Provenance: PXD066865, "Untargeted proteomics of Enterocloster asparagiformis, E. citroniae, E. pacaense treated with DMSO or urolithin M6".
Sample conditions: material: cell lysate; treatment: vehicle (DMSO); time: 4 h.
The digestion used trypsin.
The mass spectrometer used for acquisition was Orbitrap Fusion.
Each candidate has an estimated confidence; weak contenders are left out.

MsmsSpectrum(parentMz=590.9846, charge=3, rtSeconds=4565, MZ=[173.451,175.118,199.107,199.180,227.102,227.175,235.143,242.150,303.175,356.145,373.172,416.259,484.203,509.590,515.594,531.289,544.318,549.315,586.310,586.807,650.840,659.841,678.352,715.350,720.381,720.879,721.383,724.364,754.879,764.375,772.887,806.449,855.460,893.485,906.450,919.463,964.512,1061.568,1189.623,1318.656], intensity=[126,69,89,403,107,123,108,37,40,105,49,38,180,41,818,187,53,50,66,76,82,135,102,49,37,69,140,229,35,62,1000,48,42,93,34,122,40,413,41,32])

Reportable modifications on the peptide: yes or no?
No, nothing to report.

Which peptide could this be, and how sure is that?
- IIPEEQPASKENLFR (confidence 99%)

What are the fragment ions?
175.118,y1
199.107,PE-CO internal
199.180,a2
227.102,PE internal
227.175,b2
356.145,PEE internal
484.203,PEEQ internal
515.594,y13^3
531.289,y9^2
549.315,y4
586.310,y10-H2O^2
586.807,y10-NH3^2
650.840,y11-H2O^2
659.841,y11^2
678.352,y5
715.350,y12-H2O^2
724.364,y12^2
764.375,y13-NH3^2
772.887,y13^2
806.449,y6
893.485,y7
964.512,y8
1061.568,y9
1189.623,y10
1318.656,y11